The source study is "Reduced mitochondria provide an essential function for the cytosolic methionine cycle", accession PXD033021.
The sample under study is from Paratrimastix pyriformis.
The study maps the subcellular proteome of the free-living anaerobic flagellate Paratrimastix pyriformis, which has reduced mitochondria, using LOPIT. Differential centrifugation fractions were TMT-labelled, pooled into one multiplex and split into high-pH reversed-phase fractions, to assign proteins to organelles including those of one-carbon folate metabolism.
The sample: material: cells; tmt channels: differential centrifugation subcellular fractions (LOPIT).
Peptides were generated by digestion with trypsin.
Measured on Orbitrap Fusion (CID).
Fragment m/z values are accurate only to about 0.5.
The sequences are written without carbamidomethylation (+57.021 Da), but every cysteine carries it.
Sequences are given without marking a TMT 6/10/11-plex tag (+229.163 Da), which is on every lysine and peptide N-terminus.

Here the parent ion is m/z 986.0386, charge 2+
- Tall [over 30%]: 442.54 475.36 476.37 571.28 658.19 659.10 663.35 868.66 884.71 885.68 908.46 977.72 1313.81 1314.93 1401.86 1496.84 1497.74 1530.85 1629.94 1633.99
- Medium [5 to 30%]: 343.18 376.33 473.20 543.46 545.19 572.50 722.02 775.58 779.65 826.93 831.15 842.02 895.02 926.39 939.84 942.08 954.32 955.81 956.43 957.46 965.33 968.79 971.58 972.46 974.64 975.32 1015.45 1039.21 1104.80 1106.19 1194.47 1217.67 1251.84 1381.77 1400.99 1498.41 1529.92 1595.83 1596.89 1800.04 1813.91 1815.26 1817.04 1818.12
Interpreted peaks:
m/z 475.36: y2
m/z 1496.84: b11
m/z 571.28: b3
m/z 1313.81: y9
m/z 868.66: y5
m/z 1314.93: y9 iso1
m/z 442.54: b2
m/z 1400.99: y10
m/z 1596.89: b12 iso1
m/z 343.18: b1
m/z 1529.92: y11
m/z 1595.83: b12
m/z 543.46: a3
m/z 1381.77: b10
m/z 1015.45: y6
m/z 956.43: b7
m/z 376.33: y1
Assignment: LVQ[Deamidated]SPNSFFMDVK [98%]
Modifications: deamidation on Q3; Molecular formula: C85[13C]8H145N17[15N]2O25S; Theoretical neutral mass: 1970.0589 Da; Explained intensity: 32%; Cleavages seen: 9 of 12; Source protein: 40S ribosomal protein S27 (PAPYR_833, A0ABQ8UUK6); Location: 28-40; Species: Paratrimastix pyriformis; Order taken from the database: P5-S7, F9-M10